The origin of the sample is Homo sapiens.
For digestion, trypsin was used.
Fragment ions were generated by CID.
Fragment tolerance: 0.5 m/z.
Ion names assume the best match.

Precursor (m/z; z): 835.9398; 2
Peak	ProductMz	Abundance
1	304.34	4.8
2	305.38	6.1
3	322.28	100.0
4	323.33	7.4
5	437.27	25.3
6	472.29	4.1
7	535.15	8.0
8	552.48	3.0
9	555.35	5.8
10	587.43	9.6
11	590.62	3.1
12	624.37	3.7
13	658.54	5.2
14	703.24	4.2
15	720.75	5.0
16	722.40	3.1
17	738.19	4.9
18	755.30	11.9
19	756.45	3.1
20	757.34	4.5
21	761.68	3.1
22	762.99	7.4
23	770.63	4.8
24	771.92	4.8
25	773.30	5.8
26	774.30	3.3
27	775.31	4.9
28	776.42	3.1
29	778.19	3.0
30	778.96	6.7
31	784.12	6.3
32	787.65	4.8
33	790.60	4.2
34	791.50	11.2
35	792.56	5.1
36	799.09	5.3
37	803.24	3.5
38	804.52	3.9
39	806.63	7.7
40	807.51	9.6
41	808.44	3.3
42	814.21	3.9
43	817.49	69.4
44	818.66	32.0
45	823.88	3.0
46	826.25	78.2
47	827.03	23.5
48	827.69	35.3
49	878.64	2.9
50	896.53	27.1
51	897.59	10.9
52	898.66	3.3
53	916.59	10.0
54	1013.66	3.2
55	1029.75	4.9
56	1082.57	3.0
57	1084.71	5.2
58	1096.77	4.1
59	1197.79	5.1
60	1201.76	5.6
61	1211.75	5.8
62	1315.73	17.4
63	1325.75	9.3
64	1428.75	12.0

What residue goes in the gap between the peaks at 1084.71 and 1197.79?
The gap is 113.08, which matches leucine or isoleucine (L/I), residue mass 113.08.

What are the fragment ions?
ion	m/z
y11	1315.73
y12	1428.75
b6	755.30
y8	916.59
y5	587.43
b11	1325.75
y13++	778.96
y10	1201.76
b9	1084.71
b10	1197.79
y9	1029.75
b5-H2O	624.37
b8	1013.66
b6 iso1	756.45

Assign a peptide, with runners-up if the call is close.
NKLND(cam)LEEALQQAK (fairly high)

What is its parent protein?
Keratin, type II cytoskeletal 2 epidermal (KRT2, P35908), residues 440 to 453.

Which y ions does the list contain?
y5, y8, y9, y10, y11, y12 and y13.

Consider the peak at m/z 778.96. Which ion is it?
m/z 778.96 corresponds to y13++, i.e. the last 13 residues (KLNDLEEALQQAK), charge 2+.